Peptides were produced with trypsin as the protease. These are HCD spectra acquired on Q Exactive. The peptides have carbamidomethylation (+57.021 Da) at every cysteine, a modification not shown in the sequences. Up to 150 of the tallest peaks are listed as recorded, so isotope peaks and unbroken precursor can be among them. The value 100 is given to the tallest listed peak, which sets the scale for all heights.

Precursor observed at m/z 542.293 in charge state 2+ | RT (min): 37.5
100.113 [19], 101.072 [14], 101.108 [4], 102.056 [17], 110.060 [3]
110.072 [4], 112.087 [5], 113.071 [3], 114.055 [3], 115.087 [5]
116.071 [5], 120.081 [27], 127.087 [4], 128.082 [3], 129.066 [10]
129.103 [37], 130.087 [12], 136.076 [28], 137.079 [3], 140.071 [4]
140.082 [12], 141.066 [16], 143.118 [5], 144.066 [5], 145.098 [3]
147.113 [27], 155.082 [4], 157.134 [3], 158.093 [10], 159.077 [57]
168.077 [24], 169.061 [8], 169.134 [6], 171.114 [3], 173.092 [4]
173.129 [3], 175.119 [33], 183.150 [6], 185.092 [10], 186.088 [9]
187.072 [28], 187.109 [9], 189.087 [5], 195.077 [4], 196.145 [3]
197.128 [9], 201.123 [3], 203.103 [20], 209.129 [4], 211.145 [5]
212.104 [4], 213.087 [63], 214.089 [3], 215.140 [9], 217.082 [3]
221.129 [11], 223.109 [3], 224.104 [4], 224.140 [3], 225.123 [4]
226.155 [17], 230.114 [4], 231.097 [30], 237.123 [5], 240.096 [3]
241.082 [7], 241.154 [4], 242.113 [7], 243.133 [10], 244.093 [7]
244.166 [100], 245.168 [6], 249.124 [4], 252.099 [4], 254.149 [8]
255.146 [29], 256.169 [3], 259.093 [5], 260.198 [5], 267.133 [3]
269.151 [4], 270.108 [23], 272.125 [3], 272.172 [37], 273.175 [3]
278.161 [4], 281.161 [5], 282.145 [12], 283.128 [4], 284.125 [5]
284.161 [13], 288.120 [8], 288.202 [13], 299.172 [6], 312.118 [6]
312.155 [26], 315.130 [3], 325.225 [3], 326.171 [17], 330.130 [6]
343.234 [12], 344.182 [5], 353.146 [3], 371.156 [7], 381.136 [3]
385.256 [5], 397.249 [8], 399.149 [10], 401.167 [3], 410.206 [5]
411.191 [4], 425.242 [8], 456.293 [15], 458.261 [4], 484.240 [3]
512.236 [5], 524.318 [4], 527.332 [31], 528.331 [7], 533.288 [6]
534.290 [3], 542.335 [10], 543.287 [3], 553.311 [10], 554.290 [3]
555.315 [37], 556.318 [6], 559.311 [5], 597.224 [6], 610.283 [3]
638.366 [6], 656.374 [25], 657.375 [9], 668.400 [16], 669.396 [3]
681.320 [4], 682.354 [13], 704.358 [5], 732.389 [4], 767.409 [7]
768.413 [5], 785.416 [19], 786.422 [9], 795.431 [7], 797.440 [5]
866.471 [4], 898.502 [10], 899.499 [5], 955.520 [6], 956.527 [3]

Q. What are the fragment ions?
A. a1 (101.07) | E immonium (102.06) | R-NH3 immonium (112.09) | a2 (158.09) | b2-H2O (168.08) | b2-NH3 (169.06) | y1 (175.12) | b2 (186.09) | y2-NH3 (255.15) | int EAA (272.13) | y2 (272.17) | y2 M+1 (273.18) | b3-H2O (281.16) | b3-NH3 (282.15) | b3 (299.17) | int EEA-H2O (312.12) | int EEA (330.13) | y3 (385.26) | int EEAA (401.17) | b4-H2O (410.21) | b4-NH3 (411.19) | y4 (456.29) | y5 (527.33) | y5 M+1 (528.33) | p-H2O++ (533.29) | b6-H2O (610.28) | y6-H2O (638.37) | y6 (656.37) | y6 M+1 (657.38) | b7-H2O (681.32) | y7-H2O (767.41) | y7-H2O M+1 (768.41) | y7 (785.42) | y7 M+1 (786.42) | y8 (898.50) | y8 M+1 (899.50) | y9 (955.52) | y9 M+1 (956.53)

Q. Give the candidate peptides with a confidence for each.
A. QGLEEAAIPR - near certain, 99%
Looks chimeric with: DATELPDVPK, charge 2, m/z 542.78; its peaks: y1 (147.11) | b2 (187.07) | y2 (244.17) | b3 (288.12) | y3 (343.23) | y4 (458.26) | y5 (555.32) | y6 (668.40) | y7 (797.44)